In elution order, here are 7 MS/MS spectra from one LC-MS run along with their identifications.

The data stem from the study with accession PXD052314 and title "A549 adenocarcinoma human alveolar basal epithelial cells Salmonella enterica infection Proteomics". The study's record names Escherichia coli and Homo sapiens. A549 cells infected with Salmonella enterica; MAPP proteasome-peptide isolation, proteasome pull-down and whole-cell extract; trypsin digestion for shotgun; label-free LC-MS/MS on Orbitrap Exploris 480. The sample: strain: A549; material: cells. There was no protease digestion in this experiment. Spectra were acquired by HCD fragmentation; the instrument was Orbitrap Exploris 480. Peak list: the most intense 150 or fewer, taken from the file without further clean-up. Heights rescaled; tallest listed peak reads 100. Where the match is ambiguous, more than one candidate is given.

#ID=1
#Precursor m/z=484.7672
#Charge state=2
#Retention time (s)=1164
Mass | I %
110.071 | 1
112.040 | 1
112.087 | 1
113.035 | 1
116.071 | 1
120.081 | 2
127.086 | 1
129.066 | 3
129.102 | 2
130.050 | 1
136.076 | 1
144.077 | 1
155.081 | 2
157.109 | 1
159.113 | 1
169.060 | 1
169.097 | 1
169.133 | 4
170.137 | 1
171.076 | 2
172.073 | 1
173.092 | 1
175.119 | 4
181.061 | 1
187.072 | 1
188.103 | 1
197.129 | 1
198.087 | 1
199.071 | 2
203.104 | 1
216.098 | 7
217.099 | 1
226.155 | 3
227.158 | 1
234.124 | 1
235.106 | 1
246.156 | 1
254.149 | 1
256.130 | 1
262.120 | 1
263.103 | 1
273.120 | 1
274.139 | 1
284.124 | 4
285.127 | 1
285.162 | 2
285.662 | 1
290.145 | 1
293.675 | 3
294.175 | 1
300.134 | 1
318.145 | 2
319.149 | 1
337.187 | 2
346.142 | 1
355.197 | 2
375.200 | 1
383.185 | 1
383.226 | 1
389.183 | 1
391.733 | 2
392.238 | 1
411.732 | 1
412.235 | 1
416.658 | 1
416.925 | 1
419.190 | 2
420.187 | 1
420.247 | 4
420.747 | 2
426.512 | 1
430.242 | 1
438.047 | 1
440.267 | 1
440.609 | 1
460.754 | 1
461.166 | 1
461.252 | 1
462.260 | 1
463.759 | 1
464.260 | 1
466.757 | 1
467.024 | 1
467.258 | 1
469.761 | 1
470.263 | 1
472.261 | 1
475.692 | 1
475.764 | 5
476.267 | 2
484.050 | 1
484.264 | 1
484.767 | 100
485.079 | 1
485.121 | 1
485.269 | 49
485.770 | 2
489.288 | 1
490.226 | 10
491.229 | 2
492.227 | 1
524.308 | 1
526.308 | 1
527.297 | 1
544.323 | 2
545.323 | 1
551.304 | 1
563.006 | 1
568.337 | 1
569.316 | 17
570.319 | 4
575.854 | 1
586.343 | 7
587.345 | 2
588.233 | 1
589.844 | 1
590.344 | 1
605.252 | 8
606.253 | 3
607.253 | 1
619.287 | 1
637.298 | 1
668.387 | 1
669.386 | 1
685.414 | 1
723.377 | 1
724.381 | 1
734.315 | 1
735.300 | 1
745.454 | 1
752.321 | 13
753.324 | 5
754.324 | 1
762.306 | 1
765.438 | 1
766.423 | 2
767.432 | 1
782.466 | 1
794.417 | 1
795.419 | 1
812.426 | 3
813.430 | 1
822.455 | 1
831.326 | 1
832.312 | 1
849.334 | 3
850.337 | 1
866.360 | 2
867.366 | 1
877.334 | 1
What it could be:
1. [Acetyl]-SGPVPSRAR (firm, 99%)
Peaks accounted for: 112.087 [immonium R-NH3], 130.050 [b1], 157.109 [y1-H2O], 169.060 [b2-H2O], 175.119 [y1], 187.072 [b2], 246.156 [y2], 254.149 [internal-GPV], 256.130 [a3], 284.124 [b3], 285.127 [b3 iso1], 285.162 [y5-NH3++], 285.662 [y5-NH3++ iso1], 293.675 [y5++], 294.175 [y5++ iso1], 383.226 [y7-NH3++], 391.733 [y7++], 392.238 [y7++ iso1], 411.732 [y8-NH3++], 412.235 [y8-NH3++ iso1], 420.247 [y8++], 420.747 [y8++ iso1], 472.261 [y4-NH3], 475.764 [parent-H2O++], 476.267 [parent-H2O++ iso1], 484.767 [parent++], 485.269 [parent++ iso1], 485.770 [parent++ iso2], 489.288 [y4], 568.337 [y5-H2O], 569.316 [y5-NH3], 570.319 [y5-NH3 iso1], 586.343 [y5], 587.345 [y5 iso1], 668.387 [y6-NH3], 669.386 [y6-NH3 iso1], 685.414 [y6], 723.377 [b7], 724.381 [b7 iso1], 765.438 [y7-NH3], 766.423 [a8], 767.432 [a8 iso1], 782.466 [y7], 794.417 [b8], 795.419 [b8 iso1], 822.455 [y8-NH3]

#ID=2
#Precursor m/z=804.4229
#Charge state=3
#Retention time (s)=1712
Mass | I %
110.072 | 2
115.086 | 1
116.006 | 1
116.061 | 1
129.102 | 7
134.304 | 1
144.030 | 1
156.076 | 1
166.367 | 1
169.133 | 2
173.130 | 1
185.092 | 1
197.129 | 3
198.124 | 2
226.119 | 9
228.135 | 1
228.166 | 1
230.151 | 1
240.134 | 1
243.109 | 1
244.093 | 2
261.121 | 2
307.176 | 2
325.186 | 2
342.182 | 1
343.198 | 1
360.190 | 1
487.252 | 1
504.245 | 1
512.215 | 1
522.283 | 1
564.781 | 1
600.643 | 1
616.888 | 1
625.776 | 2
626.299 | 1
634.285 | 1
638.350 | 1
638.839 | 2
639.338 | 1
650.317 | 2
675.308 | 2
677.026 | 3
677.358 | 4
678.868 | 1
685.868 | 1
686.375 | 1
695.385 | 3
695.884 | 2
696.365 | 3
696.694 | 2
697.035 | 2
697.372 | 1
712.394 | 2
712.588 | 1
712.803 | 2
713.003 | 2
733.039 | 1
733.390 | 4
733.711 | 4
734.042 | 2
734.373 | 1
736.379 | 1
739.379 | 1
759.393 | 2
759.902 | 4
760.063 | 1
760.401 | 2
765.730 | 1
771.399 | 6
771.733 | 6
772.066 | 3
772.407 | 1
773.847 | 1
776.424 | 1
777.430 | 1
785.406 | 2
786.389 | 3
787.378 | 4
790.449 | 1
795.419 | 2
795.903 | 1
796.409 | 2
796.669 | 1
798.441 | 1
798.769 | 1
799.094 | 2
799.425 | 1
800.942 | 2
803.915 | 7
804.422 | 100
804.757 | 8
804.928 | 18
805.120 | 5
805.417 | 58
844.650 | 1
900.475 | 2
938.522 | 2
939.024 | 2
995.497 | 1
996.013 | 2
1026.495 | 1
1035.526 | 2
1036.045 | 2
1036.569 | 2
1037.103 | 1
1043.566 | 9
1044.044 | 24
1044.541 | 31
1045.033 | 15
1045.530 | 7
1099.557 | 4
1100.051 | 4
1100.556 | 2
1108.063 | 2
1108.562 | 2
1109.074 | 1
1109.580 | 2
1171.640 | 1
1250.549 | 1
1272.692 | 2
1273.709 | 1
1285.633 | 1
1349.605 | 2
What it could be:
1. VPQPSSTGEQKTKPTQNSVREL (good, 90%)
Peaks accounted for: 169.133 [a2], 197.129 [b2], 307.176 [b3-H2O], 325.186 [b3], 487.252 [internal-EQKT], 522.283 [y9++], 696.365 [y19+++], 696.694 [y19+++ iso1], 697.035 [y19+++ iso2], 697.372 [y19+++ iso3], 733.390 [b14++], 771.399 [y21+++], 771.733 [y21+++ iso1], 772.066 [y21+++ iso2], 772.407 [y21+++ iso3], 804.422 [parent+++], 804.757 [parent+++ iso1], 995.497 [y18++], 1035.526 [y19-NH3++], 1043.566 [y9], 1044.044 [y19++], 1044.541 [y19++ iso1], 1045.033 [y19++ iso2], 1045.530 [y19++ iso3], 1099.557 [y20-NH3++], 1100.051 [y20-NH3++ iso1], 1100.556 [y20-NH3++ iso2], 1108.063 [y20++], 1108.562 [y20++ iso1], 1171.640 [y10], 1272.692 [y11]

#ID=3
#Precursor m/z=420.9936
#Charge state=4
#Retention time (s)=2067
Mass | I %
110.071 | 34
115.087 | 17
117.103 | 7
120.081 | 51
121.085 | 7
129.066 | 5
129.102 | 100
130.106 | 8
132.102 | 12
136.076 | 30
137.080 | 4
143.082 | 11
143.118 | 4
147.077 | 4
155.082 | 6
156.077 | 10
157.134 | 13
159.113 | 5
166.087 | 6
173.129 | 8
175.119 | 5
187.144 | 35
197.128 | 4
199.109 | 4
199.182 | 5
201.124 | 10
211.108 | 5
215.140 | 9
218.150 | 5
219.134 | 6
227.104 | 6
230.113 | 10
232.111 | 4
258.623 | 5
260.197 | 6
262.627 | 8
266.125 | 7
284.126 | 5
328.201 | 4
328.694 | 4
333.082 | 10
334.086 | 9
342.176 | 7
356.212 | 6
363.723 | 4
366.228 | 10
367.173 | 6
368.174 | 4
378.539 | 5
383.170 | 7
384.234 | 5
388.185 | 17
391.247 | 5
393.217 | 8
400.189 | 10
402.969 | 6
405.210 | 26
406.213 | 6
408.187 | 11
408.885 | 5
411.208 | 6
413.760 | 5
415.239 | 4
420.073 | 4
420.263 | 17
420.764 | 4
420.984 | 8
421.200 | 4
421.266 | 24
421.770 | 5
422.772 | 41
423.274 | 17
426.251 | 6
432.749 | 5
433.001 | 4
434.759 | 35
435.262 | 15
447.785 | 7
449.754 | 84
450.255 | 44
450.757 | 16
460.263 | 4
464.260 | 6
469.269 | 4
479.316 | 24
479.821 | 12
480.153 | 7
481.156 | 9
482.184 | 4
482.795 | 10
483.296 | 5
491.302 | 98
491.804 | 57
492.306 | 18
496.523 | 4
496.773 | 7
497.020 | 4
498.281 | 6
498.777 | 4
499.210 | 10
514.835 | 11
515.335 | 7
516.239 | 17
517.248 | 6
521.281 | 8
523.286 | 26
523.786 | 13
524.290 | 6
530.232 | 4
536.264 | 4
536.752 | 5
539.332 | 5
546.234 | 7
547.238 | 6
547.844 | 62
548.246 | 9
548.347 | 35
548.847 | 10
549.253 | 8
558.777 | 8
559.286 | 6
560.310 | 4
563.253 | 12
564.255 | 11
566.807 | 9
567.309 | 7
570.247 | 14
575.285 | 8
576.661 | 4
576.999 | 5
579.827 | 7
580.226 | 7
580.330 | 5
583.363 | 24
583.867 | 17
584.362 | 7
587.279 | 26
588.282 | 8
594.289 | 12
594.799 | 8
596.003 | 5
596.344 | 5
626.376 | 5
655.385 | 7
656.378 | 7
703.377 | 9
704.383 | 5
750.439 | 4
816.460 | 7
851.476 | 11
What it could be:
1. KGSDQAIITLRVRSH (firm, 99%)
Peaks accounted for: 110.071 [immonium H], 156.077 [y1], 258.623 [b5++], 342.176 [b7-NH3++], 384.234 [y6++], 388.185 [b4], 426.251 [y7-NH3++], 434.759 [y7++], 435.262 [y7++ iso1], 491.302 [y8++], 491.804 [y8++ iso1], 492.306 [y8++ iso2], 498.281 [y4], 516.239 [b5], 539.332 [y9-NH3++], 547.844 [y9++], 548.347 [y9++ iso1], 548.847 [y9++ iso2], 559.286 [a6], 570.247 [b6-NH3], 583.363 [y10++], 583.867 [y10++ iso1], 587.279 [b6], 588.282 [b6 iso1], 750.439 [y6-NH3]

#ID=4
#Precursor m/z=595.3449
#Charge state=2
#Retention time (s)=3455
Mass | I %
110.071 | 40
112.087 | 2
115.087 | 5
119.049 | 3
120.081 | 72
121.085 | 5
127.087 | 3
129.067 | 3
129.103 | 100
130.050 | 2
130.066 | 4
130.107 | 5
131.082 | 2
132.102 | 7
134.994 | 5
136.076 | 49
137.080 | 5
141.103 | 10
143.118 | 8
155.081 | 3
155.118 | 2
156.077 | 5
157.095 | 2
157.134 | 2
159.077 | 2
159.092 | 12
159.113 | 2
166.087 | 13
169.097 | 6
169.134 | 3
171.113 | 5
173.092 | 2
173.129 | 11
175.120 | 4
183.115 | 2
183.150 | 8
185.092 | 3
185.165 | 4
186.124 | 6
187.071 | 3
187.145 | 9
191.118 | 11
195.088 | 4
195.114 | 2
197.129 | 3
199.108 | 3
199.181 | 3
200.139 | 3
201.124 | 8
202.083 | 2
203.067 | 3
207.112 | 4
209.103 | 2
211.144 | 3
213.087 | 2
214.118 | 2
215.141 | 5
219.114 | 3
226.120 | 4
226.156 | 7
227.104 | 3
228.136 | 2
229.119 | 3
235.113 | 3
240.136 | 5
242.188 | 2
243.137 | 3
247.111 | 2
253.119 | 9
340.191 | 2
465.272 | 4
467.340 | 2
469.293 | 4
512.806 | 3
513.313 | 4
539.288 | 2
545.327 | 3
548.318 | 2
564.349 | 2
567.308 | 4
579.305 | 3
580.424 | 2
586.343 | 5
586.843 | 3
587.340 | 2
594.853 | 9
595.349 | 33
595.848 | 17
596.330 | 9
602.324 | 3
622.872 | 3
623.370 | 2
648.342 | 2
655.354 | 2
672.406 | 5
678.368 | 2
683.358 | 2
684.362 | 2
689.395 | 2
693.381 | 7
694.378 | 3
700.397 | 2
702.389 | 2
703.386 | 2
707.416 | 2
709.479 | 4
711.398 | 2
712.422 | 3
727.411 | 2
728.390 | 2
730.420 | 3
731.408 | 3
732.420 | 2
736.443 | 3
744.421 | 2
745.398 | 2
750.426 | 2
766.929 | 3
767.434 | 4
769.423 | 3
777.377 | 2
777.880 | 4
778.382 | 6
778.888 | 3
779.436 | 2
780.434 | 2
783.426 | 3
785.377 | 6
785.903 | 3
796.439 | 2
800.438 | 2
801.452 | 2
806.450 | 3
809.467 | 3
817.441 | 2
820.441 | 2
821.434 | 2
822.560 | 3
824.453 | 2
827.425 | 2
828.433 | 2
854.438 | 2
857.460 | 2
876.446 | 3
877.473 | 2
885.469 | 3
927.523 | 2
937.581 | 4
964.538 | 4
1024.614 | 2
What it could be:
1. PKKLLELDSF (good, 90%)
Peaks accounted for: 120.081 [immonium F], 121.085 [immonium F iso1], 166.087 [y1], 226.156 [b2], 235.113 [y2-H2O], 253.119 [y2], 467.340 [b4], 469.293 [b8++], 512.806 [b9++], 580.424 [b5], 586.343 [parent-H2O++], 586.843 [parent-H2O++ iso1], 587.340 [parent-H2O++ iso2], 595.349 [parent++], 595.848 [parent++ iso1], 822.560 [b7], 937.581 [b8], 964.538 [y8], 1024.614 [b9]

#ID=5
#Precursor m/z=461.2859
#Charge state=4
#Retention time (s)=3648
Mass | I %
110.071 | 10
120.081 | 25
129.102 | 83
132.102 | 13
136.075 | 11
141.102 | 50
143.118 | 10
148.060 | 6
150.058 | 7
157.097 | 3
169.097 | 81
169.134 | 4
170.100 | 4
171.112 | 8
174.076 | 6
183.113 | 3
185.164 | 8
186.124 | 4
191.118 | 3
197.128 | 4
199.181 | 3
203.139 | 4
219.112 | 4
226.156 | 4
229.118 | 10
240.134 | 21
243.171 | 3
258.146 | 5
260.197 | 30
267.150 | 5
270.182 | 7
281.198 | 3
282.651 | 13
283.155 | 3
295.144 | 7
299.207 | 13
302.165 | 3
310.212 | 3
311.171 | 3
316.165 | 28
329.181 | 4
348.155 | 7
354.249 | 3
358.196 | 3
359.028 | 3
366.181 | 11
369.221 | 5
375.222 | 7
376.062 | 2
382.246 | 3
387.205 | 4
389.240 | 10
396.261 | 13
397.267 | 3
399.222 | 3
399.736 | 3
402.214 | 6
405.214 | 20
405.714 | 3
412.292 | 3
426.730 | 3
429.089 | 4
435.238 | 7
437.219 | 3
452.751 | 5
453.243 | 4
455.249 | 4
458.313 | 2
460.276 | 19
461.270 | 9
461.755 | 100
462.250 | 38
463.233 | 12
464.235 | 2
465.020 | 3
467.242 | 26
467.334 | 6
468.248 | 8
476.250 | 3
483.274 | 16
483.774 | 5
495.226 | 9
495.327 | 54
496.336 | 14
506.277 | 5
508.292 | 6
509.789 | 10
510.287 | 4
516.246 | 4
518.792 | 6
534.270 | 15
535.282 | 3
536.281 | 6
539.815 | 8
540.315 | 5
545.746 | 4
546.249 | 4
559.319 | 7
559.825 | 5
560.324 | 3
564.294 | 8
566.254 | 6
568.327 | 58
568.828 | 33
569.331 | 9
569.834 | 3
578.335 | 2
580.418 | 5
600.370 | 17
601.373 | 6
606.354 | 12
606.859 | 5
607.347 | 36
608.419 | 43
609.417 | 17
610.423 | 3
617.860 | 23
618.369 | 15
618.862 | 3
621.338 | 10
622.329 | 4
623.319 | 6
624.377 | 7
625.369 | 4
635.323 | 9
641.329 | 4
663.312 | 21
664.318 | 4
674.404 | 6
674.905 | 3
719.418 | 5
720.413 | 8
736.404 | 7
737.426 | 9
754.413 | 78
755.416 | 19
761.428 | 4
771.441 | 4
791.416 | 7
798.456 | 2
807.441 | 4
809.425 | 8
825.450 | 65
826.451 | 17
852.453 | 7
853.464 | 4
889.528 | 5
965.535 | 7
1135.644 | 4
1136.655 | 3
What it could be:
1. KGIPVLVGLLDHPKKEV (firm, 99%)
Peaks accounted for: 110.071 [immonium H], 141.102 [b3-H2O++], 169.097 [b2-NH3], 170.100 [b2-NH3 iso1], 186.124 [b2], 229.118 [y2-H2O], 270.182 [internal-LVG], 281.198 [b3-H2O], 299.207 [b3], 310.212 [internal-IPV], 354.249 [b7++], 358.196 [y3-NH3], 369.221 [y6++], 375.222 [y3], 396.261 [b4], 397.267 [b4 iso1], 399.222 [internal-GLLD], 426.730 [y7++], 467.334 [a5], 483.274 [y8++], 483.774 [y8++ iso1], 495.327 [b5], 539.815 [y9++], 540.315 [y9++ iso1], 559.319 [y10-H2O++], 559.825 [y10-H2O++ iso1], 560.324 [y10-H2O++ iso2], 568.327 [y10++], 568.828 [y10++ iso1], 569.331 [y10++ iso2], 569.834 [y10++ iso3], 580.418 [a6], 600.370 [y5], 601.373 [y5 iso1], 608.419 [b6], 609.417 [b6 iso1], 610.423 [b6 iso2], 617.860 [y11++], 674.404 [y12++], 674.905 [y12++ iso1], 719.418 [y6-H2O], 737.426 [y6], 852.453 [y7], 853.464 [y7 iso1], 965.535 [y8], 1135.644 [y10], 1136.655 [y10 iso1]
Another precursor seems to contribute: PAFFAEKL [z=2] - 132.102 [y1], 260.197 [y2], 316.165 [b3], 389.240 [y3], 460.276 [y4], 463.233 [b4], 534.270 [b5], 607.347 [y5], 663.312 [b6], 754.413 [y6], 825.450 [y7]

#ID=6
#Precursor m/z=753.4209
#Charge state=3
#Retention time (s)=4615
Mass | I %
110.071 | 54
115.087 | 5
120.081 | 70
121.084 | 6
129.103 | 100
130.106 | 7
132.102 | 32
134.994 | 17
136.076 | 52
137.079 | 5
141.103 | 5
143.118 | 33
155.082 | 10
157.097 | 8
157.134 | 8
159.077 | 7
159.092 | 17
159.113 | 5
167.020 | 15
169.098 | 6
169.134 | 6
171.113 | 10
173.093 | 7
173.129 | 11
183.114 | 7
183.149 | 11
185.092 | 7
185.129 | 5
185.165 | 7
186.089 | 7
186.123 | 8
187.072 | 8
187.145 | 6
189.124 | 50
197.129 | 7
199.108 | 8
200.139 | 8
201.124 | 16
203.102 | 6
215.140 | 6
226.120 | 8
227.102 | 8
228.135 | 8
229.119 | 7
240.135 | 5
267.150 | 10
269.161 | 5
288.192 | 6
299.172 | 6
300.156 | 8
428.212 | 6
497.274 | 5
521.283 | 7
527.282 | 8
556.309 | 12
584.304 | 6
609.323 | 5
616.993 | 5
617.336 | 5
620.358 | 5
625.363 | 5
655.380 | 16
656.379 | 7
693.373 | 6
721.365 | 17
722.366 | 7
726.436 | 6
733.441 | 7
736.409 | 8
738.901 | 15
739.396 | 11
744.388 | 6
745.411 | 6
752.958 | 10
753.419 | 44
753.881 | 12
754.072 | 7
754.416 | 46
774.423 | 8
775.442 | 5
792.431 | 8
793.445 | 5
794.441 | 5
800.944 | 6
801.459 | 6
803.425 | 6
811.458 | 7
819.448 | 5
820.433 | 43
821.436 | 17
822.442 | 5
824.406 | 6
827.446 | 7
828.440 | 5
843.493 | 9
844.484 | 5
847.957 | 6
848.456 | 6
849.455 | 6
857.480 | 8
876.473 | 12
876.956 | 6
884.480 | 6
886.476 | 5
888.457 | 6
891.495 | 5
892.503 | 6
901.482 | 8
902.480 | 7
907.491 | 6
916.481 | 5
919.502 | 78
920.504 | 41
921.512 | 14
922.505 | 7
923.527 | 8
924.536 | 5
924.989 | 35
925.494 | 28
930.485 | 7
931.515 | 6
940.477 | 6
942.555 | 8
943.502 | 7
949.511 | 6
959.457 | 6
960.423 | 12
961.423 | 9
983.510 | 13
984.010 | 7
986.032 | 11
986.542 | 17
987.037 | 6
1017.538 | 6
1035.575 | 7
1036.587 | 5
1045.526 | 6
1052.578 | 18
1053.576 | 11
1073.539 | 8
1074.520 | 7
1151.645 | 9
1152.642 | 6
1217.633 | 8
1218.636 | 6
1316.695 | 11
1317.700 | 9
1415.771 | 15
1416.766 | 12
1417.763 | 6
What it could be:
1. ADLVNAHVVPGSGVVKGLQEVGL (firm, 99%)
Peaks accounted for: 110.071 [immonium H], 132.102 [y1], 159.077 [a2], 171.113 [y2-H2O], 187.072 [b2], 189.124 [y2], 288.192 [y3], 299.172 [internal-GLQ], 300.156 [b3], 428.212 [internal-GLQE], 497.274 [internal-PGSGVV], 527.282 [y5-H2O], 556.309 [a6], 584.304 [b6], 609.323 [b13++], 693.373 [a7], 721.365 [b7], 722.366 [b7 iso1], 753.419 [parent+++], 792.431 [b17-NH3++], 800.944 [b17++], 820.433 [b8], 821.436 [b8 iso1], 822.442 [b8 iso2], 843.493 [y8], 857.480 [b18++], 901.482 [b9-H2O], 902.480 [b9-H2O iso1], 919.502 [b9], 920.504 [b9 iso1], 921.512 [b9 iso2], 942.555 [y9], 986.032 [b20++], 986.542 [b20++ iso1], 987.037 [b20++ iso2], 1035.575 [b21++], 1217.633 [b13], 1218.636 [b13 iso1], 1316.695 [b14], 1317.700 [b14 iso1], 1415.771 [b15], 1416.766 [b15 iso1], 1417.763 [b15 iso2]

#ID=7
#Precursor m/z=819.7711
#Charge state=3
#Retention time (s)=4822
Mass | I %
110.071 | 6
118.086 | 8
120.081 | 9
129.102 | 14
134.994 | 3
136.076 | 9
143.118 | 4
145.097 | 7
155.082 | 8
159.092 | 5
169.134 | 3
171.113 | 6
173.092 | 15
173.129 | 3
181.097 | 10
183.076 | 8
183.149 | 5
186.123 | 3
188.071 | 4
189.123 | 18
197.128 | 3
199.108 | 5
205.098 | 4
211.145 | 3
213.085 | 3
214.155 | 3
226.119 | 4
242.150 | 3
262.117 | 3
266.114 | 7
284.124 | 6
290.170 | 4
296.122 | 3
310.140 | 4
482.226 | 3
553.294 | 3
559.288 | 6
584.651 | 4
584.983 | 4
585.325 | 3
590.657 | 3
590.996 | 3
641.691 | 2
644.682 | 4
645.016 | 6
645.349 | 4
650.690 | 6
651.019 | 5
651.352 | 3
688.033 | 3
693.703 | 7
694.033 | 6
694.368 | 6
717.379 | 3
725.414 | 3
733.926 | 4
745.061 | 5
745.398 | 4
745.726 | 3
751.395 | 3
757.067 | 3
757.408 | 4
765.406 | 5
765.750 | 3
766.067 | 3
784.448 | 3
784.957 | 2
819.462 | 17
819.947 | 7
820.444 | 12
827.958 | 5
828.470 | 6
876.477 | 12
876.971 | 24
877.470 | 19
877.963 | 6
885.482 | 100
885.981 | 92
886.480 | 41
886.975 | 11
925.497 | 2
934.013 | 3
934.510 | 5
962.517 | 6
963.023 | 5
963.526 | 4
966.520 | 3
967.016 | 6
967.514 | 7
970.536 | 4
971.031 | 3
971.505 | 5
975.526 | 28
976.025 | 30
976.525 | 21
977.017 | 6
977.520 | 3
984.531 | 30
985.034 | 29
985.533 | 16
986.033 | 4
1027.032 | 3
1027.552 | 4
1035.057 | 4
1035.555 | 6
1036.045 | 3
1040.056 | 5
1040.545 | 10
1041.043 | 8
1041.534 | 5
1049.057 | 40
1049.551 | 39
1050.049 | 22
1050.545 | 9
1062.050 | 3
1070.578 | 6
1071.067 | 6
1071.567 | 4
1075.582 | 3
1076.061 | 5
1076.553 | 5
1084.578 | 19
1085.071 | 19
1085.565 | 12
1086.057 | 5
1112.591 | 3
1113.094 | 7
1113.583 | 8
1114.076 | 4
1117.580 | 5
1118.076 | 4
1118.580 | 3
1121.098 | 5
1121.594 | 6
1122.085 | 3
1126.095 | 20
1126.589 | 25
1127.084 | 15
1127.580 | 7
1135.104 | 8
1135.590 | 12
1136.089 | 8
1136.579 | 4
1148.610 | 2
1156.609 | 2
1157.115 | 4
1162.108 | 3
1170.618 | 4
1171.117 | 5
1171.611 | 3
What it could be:
1. QLFEELRRLAPITSDPTEATAV (firm, 99%)
Peaks accounted for: 118.086 [y1], 120.081 [immonium F], 145.097 [internal-AT-CO], 155.082 [internal-AT-H2O], 171.113 [y2-H2O], 173.092 [internal-AT], 181.097 [internal-PT-H2O], 183.149 [internal-PI-CO], 189.123 [y2], 199.108 [internal-PT], 211.145 [internal-PI], 213.085 [internal-DP], 214.155 [a2], 242.150 [b2], 290.170 [y3], 725.414 [b12-NH3++], 733.926 [b12++], 784.448 [b13++], 784.957 [b13++ iso1], 827.958 [b14++], 876.477 [b15-H2O++], 876.971 [b15-NH3++], 877.470 [b15-NH3++ iso1], 885.482 [b15++], 885.981 [b15++ iso1], 886.480 [b15++ iso2], 886.975 [b15++ iso3], 925.497 [b16-NH3++], 934.013 [b16++], 934.510 [b16++ iso1], 970.536 [y18++], 971.031 [y18++ iso1], 975.526 [b17-H2O++], 976.025 [b17-H2O++ iso1], 976.525 [b17-H2O++ iso2], 984.531 [b17++], 985.034 [b17++ iso1], 985.533 [b17++ iso2], 986.033 [b17++ iso3], 1035.057 [y19++], 1035.555 [y19++ iso1], 1040.056 [b18-H2O++], 1040.545 [b18-NH3++], 1041.043 [b18-NH3++ iso1], 1049.057 [b18++], 1049.551 [b18++ iso1], 1050.049 [b18++ iso2], 1050.545 [b18++ iso3], 1075.582 [b19-H2O++], 1076.061 [b19-NH3++], 1084.578 [b19++], 1085.071 [b19++ iso1], 1085.565 [b19++ iso2], 1086.057 [b19++ iso3], 1126.095 [b20-H2O++], 1126.589 [b20-H2O++ iso1], 1127.084 [b20-H2O++ iso2], 1127.580 [b20-H2O++ iso3], 1135.104 [b20++], 1156.609 [y21-NH3++], 1157.115 [y21-NH3++ iso1], 1162.108 [b21-NH3++], 1170.618 [b21++], 1171.117 [b21++ iso1], 1171.611 [b21++ iso2]